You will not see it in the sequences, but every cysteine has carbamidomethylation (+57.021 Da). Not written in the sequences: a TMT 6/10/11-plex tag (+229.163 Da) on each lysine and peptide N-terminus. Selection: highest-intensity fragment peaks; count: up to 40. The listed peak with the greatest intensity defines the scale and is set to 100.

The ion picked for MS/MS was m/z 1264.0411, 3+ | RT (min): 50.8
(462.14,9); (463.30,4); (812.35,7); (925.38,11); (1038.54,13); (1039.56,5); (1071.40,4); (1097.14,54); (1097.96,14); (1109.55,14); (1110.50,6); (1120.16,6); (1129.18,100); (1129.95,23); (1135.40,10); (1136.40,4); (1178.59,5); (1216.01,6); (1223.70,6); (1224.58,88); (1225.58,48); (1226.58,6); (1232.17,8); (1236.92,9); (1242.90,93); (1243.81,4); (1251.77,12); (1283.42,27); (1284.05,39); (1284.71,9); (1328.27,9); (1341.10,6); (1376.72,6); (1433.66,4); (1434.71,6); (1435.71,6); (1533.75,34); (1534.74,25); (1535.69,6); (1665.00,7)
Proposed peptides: {"LVNQQLLADPLVPPQLTIKDFYM[Oxidation]TDSISR": 0.90}
PTMs: oxidation on M23
Formula: C166[13C]8H283N39[15N]2O50S
Calculated monoisotopic mass: 3789.0792 Da
Error: +5.9 ppm
Cleavages seen: 9 of 28
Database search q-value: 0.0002
Protein match: NADH-ubiquinone oxidoreductase 75 kDa subunit, mitochondrial (NDUFS1, P28331)
Position in protein: 674-702
Organism: Homo sapiens
Measured neutral mass: 3789.101 Da
Stretches of unproven order: L1-Q5, P10-L11, P13-D20, F21-D25, S26-R29
Explained peaks: 462.14 -> y4, 812.35 -> b5, 925.38 -> b6, 1038.54 -> b7, 1039.56 -> b7 13C, 1071.40 -> y16-H2O(2+), 1109.55 -> b8, 1110.50 -> b8 13C, 1120.16 -> y17-H2O(2+), 1129.18 -> y17(2+), 1135.40 -> y9, 1136.40 -> y9 13C, 1178.59 -> y18(2+), 1224.58 -> b9, 1225.58 -> b9 13C, 1284.05 -> y20(2+), 1328.27 -> b20(2+), 1341.10 -> y21(2+), 1376.72 -> y22(2+), 1433.66 -> y23(2+), 1434.71 -> b11, 1435.71 -> b11 13C, 1533.75 -> b12, 1534.74 -> b12 13C, 1665.00 -> b25(2+)

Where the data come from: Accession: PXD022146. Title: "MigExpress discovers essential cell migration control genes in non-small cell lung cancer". The analysed material came from Homo sapiens. Conditions of this sample: material: cultured cells (cell lysate); medium: RPMI with 10% FBS. Digest: trypsin. How were the spectra acquired? On Orbitrap Fusion Lumos, using CID. Fragment tolerance: 0.5 m/z.